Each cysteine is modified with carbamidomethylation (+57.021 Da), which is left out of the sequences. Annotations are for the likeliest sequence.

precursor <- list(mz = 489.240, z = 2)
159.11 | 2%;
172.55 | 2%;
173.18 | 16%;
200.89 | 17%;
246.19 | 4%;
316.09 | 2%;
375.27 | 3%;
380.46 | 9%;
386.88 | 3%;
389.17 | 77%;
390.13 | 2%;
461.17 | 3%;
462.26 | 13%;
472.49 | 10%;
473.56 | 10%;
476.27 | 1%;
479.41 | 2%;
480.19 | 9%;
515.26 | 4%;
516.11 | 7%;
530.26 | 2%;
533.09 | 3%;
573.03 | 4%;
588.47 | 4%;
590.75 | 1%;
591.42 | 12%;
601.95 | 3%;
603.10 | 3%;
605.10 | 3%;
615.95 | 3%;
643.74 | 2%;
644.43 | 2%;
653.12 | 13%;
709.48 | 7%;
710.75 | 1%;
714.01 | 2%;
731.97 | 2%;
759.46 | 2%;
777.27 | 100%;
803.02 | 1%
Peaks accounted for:
777.27 y6
389.17 y6^2
200.89 b2
173.18 a2
462.26 y4
591.42 y5
480.19 parent-H2O^2
516.11 b4
246.19 y2
375.27 y3
Assignment: SIWESEAR
ID confidence: almost certain, 99%
Modified residues: none | Formula: C42H64N12O15 | Share of listed intensity explained: 70% | Bond coverage: 5 of 7 | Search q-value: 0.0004 | From protein: Flotillin (C8U37_10422, A0A2T5INH4) | Protein's organism: Trichococcus patagoniensis | Measured neutral mass: 976.465 Da | Residues whose order the peaks leave open: S1-I2, A7-R8

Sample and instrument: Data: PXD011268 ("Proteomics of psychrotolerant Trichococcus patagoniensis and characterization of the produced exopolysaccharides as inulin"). Sample origin: Trichococcus patagoniensis. Recorded for this sample: strain: DSM 18806T; material: cells; treatment: growth at 0 °C; extract: French press lysate, in-gel tryptic digest; fraction: gel slice b. Digestion enzyme: trypsin. MS/MS on LTQ Orbitrap, fragmentation by CID. Fragments were measured at unit resolution, so match them within 0.5 m/z.